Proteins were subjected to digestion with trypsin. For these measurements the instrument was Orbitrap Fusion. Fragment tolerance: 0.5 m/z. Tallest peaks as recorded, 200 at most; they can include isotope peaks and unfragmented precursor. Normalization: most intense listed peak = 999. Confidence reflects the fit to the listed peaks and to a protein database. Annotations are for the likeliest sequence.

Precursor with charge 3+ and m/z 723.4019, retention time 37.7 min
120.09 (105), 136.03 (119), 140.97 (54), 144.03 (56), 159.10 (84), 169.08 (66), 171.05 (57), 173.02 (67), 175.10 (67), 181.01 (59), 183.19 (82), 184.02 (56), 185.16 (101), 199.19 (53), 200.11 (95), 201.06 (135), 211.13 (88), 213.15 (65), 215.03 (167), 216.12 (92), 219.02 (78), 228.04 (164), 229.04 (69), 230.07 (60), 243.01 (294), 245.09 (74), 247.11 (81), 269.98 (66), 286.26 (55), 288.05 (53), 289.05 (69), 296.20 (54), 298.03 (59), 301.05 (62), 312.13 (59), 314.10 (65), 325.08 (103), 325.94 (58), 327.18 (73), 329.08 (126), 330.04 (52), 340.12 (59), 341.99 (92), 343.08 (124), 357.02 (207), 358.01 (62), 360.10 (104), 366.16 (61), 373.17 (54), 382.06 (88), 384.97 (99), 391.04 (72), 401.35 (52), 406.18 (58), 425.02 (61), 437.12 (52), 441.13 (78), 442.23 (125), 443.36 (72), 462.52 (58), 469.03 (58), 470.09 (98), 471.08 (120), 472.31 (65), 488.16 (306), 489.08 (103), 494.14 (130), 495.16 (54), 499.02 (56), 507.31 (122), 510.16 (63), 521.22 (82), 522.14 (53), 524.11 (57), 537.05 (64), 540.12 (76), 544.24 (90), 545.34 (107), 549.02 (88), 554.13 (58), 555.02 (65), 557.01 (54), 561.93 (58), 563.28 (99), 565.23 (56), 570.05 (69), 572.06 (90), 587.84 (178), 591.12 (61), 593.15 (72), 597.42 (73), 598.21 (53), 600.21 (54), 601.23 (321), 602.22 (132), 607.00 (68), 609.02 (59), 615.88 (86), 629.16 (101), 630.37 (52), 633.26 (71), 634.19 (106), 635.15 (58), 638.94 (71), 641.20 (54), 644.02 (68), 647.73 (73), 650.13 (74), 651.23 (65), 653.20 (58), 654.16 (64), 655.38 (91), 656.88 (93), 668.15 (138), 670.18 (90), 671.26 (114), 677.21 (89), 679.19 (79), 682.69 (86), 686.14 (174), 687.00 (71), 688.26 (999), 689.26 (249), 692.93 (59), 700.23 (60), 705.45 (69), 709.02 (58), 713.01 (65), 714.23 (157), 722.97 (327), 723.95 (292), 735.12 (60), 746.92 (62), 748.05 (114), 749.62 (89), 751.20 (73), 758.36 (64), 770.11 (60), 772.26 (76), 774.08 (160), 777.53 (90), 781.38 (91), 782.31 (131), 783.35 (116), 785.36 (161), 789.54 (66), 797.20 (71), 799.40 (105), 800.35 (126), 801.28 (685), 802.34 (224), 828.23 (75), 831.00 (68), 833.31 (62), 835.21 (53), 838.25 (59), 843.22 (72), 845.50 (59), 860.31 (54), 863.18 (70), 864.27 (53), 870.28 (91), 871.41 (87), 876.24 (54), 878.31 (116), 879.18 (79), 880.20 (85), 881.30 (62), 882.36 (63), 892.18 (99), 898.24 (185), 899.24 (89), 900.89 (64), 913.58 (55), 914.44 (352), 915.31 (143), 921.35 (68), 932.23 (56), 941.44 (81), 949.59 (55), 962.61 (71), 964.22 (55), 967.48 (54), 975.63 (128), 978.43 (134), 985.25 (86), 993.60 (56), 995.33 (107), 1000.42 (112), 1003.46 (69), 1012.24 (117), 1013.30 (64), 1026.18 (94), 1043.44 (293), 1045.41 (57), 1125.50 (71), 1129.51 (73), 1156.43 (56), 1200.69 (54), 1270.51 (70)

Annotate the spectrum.
- 688.26: y6+
- 801.28: y7+
- 914.44: y8+
- 601.23: y5+
- 488.16: y4+
- 243.01: b2+
- 1043.44: y9+
- 689.26: y6+ M+1
- 802.34: y7+ M+1
- 357.02: b3+
- 686.14: b6+
- 215.03: a2+
- 915.31: y8+ M+1
- 668.15: b6-H2O+
- 602.22: y5+ M+1
- 782.31: b7-NH3+
- 329.08: a3+
- 343.08: y3-NH3+
- 471.08: y4-NH3+
- 671.26: y6-NH3+
- 360.10: y3+
- 489.08: y4+ M+1
- 563.28: b10++
- 470.09: b4+
- 1125.50: b10+
- 687.00: b6+ M+1
- 1270.51: y11+
- 289.05: y2+
- 358.01: b3+ M+1

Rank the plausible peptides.
IENLDTLVNLEILSLQANR
ID confidence: 99%

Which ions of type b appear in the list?
b2, b3, b4, b6 and b10.